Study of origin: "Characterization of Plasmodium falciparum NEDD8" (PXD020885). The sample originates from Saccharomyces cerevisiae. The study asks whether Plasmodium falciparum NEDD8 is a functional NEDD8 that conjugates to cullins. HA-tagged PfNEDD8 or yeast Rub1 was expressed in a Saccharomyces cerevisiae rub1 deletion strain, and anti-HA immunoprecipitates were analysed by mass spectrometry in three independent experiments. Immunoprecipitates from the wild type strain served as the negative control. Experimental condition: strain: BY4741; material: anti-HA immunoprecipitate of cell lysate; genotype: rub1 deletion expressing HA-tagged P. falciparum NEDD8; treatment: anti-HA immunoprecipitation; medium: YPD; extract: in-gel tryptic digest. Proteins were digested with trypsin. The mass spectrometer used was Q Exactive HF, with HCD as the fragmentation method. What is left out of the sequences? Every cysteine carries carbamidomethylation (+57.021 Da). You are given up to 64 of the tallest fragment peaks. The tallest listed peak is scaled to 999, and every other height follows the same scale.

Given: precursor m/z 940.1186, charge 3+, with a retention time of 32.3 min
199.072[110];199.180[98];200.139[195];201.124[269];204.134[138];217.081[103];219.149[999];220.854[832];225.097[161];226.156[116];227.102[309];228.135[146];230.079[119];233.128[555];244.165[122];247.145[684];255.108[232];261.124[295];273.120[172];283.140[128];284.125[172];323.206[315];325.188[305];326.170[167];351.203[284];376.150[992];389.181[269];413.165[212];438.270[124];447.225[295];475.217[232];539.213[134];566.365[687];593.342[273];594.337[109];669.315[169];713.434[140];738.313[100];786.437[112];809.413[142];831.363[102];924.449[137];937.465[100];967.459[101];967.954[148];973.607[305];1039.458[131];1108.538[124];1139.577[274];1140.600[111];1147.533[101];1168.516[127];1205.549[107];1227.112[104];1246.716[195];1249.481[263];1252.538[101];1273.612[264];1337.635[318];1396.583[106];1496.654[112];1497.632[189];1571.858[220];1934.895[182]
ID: FVYPYDVPLNLTNNEN[+0.9840]DTDNKFGK
How sure: 0.85
Modifications: deamidation on N16
Chemical formula: C127H184N30O43
Error: +7.3 ppm
Matched intensity: 36%
Cleavages seen: 11 of 23
Organism: Saccharomyces cerevisiae
Measured neutral mass: 2817.334 Da
Annotation:
a2: 219.15
internal-PYD: 376.15
b2: 247.15
internal-PLN: 325.19
y3: 351.20
y5: 593.34
internal-PYDV: 475.22
y13: 1497.63
y17: 1934.90
y17++: 967.95
y7: 809.41
y2: 204.13
y8: 924.45
internal-YPYD: 539.21
y9: 1039.46
y10: 1168.52
internal-PLNL: 438.27
y12: 1396.58
y20-H2O++: 1147.53